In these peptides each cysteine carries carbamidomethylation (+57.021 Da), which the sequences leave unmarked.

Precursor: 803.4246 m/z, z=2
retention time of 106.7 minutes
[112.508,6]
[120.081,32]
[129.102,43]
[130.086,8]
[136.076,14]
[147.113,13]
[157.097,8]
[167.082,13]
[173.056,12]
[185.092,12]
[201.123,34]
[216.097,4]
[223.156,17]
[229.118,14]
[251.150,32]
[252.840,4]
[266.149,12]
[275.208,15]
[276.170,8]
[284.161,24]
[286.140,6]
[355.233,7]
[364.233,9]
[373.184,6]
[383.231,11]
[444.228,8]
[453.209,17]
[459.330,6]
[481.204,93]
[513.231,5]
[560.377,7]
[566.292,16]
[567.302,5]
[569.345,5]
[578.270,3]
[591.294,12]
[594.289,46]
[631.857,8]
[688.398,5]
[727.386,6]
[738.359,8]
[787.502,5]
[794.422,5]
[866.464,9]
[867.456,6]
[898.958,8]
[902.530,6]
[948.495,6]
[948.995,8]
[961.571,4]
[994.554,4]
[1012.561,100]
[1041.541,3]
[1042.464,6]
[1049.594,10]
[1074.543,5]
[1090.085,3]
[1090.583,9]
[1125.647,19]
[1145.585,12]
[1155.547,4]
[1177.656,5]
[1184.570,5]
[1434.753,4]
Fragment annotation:
- 120.08: imm. F
- 129.10: y1-18
- 130.09: y1-17
- 147.11: y1
- 201.12: int. DI-28
- 223.16: int. IH-28
- 229.12: int. DI
- 251.15: int. IH
- 275.21: y2
- 276.17: int. FK
- 364.23: int. IHL
- 444.23: int. PGFAA
- 453.21: a4
- 481.20: b4
- 566.29: a5
- 569.35: y4
- 591.29: int. PGFAAF
- 594.29: b5
- 631.86: y11(2+)
- 688.40: y12(2+)
- 794.42: p-18(2+)
- 1012.56: y9
- 1125.65: y10
- 1184.57: b11
Candidate sequences: {"DDIHLPGFAAFFKK": "99%"}
Modified residues: none; Chemical formula: C78H112N18O19; Calculated mass: 1604.8351 Da; Precursor mass error: -0.3 ppm; Intensity explained: 66%; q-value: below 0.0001; Species: Nematostella vectensis; Measured neutral mass: 1604.835 Da; Residues the ladder does not order: P6-A10

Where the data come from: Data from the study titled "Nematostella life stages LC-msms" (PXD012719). Sample species: Nematostella vectensis. Digestion was done with trypsin. Measured on Q Exactive (HCD).